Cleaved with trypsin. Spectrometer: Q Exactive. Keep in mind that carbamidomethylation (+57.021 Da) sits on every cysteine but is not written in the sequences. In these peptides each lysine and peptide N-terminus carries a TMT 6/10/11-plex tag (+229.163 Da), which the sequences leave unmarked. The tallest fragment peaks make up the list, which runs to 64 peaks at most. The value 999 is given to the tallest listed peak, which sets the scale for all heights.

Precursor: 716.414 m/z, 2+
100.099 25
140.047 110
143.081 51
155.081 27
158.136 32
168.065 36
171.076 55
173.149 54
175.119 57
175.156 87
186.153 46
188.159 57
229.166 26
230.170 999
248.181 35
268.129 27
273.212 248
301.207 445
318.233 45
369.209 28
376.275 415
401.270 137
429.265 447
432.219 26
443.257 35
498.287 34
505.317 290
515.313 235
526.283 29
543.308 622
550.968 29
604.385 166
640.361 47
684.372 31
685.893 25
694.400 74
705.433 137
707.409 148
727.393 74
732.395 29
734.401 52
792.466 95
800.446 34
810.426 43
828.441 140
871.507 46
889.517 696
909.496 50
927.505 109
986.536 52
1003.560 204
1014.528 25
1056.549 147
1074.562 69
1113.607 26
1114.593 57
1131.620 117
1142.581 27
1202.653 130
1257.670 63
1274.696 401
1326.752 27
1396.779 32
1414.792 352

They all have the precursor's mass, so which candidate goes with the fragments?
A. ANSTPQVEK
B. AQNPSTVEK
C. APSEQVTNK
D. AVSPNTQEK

Option B, AQNPSTVEK.

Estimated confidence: 99%
Fragment ions: {"intact tag": 230.170, "a1": 273.212, "b1": 301.207, "y1": 376.275, "a2": 401.270, "b2": 429.265, "y2": 505.317, "a3": 515.313, "b3-NH3": 526.283, "b3": 543.308, "y3": 604.385, "b4": 640.361, "y4": 705.433, "precursor-H2O(2+)": 707.409, "b5": 727.393, "y5": 792.466, "a6": 800.446, "b6-H2O": 810.426, "b6": 828.441, "y6-H2O": 871.507, "y6": 889.517, "b7-H2O": 909.496, "b7": 927.505, "y7-NH3": 986.536, "y7": 1003.560, "b8": 1056.549, "y8-H2O": 1113.607, "y8-NH3": 1114.593, "y8": 1131.620}